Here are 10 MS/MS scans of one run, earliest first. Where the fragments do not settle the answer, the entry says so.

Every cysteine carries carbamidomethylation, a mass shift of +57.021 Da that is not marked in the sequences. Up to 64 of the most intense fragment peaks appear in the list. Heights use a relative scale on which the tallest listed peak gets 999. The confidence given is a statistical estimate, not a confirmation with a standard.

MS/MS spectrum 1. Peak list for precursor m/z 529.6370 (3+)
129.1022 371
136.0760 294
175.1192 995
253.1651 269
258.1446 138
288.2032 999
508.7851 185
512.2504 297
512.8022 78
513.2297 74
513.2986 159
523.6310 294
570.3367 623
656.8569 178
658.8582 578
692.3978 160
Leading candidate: LRYEALNRPAQVR with an M+1 precursor, probability 90%
Bonds covered: 5 of 12; Observed mass: 1585.889 Da (M+1 peak)
Ion assignments: immonium Y at 136.0760 | y1 at 175.1192 | b2-NH3 at 253.1651 | b8^2 at 508.7851 | y9^2 at 512.8022 | prec-NH3^3 at 523.6310 | y5 at 570.3367 | b11^2 at 656.8569 | y11^2 at 658.8582

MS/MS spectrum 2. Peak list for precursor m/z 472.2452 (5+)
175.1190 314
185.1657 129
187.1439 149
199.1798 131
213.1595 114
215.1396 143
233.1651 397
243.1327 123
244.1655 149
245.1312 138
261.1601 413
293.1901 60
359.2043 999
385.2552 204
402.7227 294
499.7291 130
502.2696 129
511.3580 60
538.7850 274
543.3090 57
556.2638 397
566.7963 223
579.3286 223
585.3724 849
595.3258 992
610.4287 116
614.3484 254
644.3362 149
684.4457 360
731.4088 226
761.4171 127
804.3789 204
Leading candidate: GKPHPLMLEEILGHCGVEPSR with an M+1 precursor, probability 90%
Bonds covered: 9 of 20; Observed mass: 2356.190 Da (M+1 peak)
Ion assignments: y1 at 175.1190 | y3 at 359.2043 | y9^2 at 499.7291 | b9^2 at 502.2696 | y10^2 at 556.2638 | b10^2 at 566.7963 | y6 at 644.3362 | b7 at 761.4171 | y7 at 804.3789

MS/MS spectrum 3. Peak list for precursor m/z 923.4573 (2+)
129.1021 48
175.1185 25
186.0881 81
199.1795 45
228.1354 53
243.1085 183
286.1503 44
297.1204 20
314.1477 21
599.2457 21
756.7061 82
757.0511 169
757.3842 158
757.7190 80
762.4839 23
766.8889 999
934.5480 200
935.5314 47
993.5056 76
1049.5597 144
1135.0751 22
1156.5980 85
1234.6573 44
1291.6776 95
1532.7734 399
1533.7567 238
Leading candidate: GQGAPGSGGGAN[+0.9840]GDLFLTIR, probability 85%
Bonds covered: 9 of 19; Observed mass: 1844.900 Da
Ion assignments: y1 at 175.1185 | b2 at 186.0881 | b3 at 243.1085 | a4 at 286.1503 | b4-NH3 at 297.1204 | b4 at 314.1477 | y6 at 762.4839 | y16^2 at 766.8889 | y8 at 934.5480 | y9 at 1049.5597 | y12 at 1234.6573 | y13 at 1291.6776 | y16 at 1532.7734

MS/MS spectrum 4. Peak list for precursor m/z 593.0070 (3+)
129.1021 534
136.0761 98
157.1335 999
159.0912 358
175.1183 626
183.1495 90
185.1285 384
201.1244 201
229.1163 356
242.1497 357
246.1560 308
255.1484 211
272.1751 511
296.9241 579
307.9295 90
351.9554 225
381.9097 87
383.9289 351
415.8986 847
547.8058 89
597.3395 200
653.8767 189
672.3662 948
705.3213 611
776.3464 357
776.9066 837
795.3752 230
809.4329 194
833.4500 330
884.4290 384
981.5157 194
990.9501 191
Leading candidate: LDIQLVLTAHPTEVAR with an M+1 precursor, probability 98%
Bonds covered: 9 of 15; Observed mass: 1775.999 Da (M+1 peak)
Ion assignments: y1 at 175.1183 | a2 at 201.1244 | b2 at 229.1163 | y2 at 246.1560 | y10^2 at 547.8058 | y11^2 at 597.3395 | y12^2 at 653.8767 | y6 at 672.3662 | y7 at 809.4329 | y9 at 981.5157

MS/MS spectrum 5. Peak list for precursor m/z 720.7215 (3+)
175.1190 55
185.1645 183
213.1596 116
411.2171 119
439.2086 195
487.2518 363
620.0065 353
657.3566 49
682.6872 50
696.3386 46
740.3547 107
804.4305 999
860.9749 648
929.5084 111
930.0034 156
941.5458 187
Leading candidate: LGMHITVVILRDDGYGMIR with an M+1 precursor, probability 90%
Bonds covered: 6 of 18; Observed mass: 2159.143 Da (M+1 peak)
Ion assignments: y1 at 175.1190 | int. VI-CO at 185.1645 | int. VI at 213.1596 | a4 at 411.2171 | b4 at 439.2086 | y16^3 at 620.0065 | y18^3 at 682.6872 | y6 at 696.3386 | y14^2 at 804.4305 | y15^2 at 860.9749 | y16^2 at 929.5084 | y16^2 iso1 at 930.0034

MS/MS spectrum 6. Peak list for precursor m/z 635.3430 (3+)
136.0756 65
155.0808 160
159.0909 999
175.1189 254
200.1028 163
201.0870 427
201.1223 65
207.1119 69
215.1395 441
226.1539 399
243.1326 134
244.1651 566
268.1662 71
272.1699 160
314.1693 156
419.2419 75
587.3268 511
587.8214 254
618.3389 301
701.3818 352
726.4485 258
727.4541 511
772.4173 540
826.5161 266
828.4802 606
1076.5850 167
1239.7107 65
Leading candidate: FSTNTLPKWPLAQPFR with an M+1 precursor, probability 55%; else FSTN[+0.9840]TLPKWPLAQPFR, probability 20%
Observed mass: 1903.007 Da (M+1 peak)
Ion assignments for the first candidate: immonium W at 159.0909 | y1 at 175.1189 | a2 at 207.1119 | y3 at 419.2419 | y5 at 618.3389 | y7 at 828.4802 | y10 at 1239.7107

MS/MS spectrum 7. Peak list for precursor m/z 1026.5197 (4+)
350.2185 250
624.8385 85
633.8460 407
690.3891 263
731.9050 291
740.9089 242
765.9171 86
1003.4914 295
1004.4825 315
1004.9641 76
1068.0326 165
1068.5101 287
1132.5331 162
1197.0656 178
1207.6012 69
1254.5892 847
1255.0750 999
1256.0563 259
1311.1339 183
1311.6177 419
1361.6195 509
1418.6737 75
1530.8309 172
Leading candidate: VLHSFKEGPGTLITIDEEESMEQPIISGIAFNRDEAK with an M+2 precursor, probability 90%
Bonds covered: 12 of 36; Observed mass: 4102.050 Da (M+2 peak)
Ion assignments: b3 at 350.2185 | b12-H2O^2 at 624.8385 | b12^2 at 633.8460 | b13^2 at 690.3891 | b14-H2O^2 at 731.9050 | b14^2 at 740.9089 | y14^2 at 765.9171 | y18^2 at 1003.4914 | y19^2 at 1068.0326 | y29^3 at 1068.5101 | y20^2 at 1132.5331 | y21^2 at 1197.0656 | y11 at 1207.6012 | y22^2 at 1254.5892 | y23^2 at 1311.1339 | y14 at 1530.8309

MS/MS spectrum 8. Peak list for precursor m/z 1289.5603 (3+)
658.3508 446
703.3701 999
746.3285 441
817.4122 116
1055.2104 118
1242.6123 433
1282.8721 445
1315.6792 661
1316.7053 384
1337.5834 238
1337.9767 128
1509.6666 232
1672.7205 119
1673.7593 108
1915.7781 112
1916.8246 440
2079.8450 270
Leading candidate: RVDTCAAEFATDTAYLYSTYEEECEANPSTRDK with an M+3 precursor, probability 55%
Observed mass: 3865.659 Da (M+3 peak)
Ion assignments: y6 at 703.3701 | b14-H2O^2 at 746.3285 | y7 at 817.4122 | prec-NH3^3 at 1282.8721 | b12 at 1337.5834 | b14 at 1509.6666 | b15 at 1672.7205 | y16 at 1915.7781

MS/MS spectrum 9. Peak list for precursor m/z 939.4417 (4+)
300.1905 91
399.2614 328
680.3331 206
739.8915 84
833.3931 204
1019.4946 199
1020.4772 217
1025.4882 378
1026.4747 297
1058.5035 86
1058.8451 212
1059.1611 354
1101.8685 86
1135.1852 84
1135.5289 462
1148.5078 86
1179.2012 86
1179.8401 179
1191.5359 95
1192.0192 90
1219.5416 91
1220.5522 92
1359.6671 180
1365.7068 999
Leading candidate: AFMTEVGFEAANHGVQIYGGHGFIAEWGMEQNVR with an M+2 precursor, probability 55%
Observed mass: 3753.738 Da (M+2 peak)
Ion assignments: y7 at 833.3931 | y28^3 at 1025.4882 | y29^3 at 1058.5035 | y29^3 iso1 at 1058.8451 | y31^3 at 1135.1852 | y31^3 iso1 at 1135.5289 | y9 at 1148.5078 | y10 at 1219.5416 | y10 iso1 at 1220.5522

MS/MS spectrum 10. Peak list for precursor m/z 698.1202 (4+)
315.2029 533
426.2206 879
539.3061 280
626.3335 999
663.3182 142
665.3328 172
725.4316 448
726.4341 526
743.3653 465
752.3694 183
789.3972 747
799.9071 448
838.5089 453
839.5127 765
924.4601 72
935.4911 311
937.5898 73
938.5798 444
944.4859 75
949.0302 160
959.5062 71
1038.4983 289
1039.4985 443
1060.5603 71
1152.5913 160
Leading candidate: IITHEEIEHQVSSILTGLYSLGGHR, probability 75%; else IISHEEIEHQISSILTGLYSLGGHR, probability 10%
Observed mass: 2788.452 Da
Ion assignments for the first candidate: y4 at 426.2206 | y5 at 539.3061 | y6 at 626.3335 | b11^2 at 665.3328 | b13-H2O^2 at 743.3653 | b13^2 at 752.3694 | y7 at 789.3972 | b14-H2O^2 at 799.9071 | b17-H2O^2 at 935.4911 | b17^2 at 944.4859 | y9 at 959.5062 | y10 at 1060.5603

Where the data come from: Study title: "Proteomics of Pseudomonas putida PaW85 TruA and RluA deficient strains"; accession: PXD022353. The biological material was derived from Pseudomonas putida KT2440. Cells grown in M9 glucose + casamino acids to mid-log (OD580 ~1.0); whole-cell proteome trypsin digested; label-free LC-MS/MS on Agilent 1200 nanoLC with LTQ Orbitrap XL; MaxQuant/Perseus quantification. The sample: strain: PaW85 (KT2440 isogenic); material: whole cells; genotype: truA deletion; medium: M9 glucose + casamino acids; time: mid-log phase. For digestion, trypsin was used. Measurements were performed with LTQ Orbitrap XL as the instrument.